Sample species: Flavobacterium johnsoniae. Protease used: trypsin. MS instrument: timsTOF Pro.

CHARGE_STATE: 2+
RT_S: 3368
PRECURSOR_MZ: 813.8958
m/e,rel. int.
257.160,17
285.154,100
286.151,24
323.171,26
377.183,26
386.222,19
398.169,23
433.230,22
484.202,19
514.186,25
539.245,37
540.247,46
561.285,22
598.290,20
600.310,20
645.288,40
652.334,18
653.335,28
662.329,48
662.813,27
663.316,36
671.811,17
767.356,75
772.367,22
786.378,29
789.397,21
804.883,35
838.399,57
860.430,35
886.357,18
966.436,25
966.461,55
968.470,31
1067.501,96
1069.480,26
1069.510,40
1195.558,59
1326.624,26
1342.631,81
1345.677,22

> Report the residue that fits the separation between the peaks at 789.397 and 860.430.
Observed difference: 71.033. Matching residue: alanine (A). Residue mass: 71.037.

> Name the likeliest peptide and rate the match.
NGIFQTQADIDNYK
ID confidence: firm, 99%
Next best: none

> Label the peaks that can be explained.
257.160 → a(3)
285.154 → b(3)
377.183 → int. FQT
539.245 → y(4)
598.290 → y(10)(2+)
652.334 → y(5)
662.813 → y(11)-18(2+)
663.316 → y(11)-17(2+)
671.811 → y(11)(2+)
767.356 → y(6)
772.367 → b(7)-17
789.397 → b(7)
804.883 → precursor-18(2+)
838.399 → y(7)
860.430 → b(8)
966.461 → y(8)
1067.501 → y(9)
1195.558 → y(10)
1342.631 → y(11)

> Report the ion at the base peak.
The ion observed at m/z 285.154 is b(3). It represents the first 3 residues (NGI), charge 1+.

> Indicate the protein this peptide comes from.
TonB-linked outer membrane protein, SusC/RagA family (SAMN05444388_101374, A0A1M5GE35), residues 831 to 844.

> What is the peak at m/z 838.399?
m/z 838.399 corresponds to y(7), i.e. the last 7 residues (ADIDNYK), charge 1+.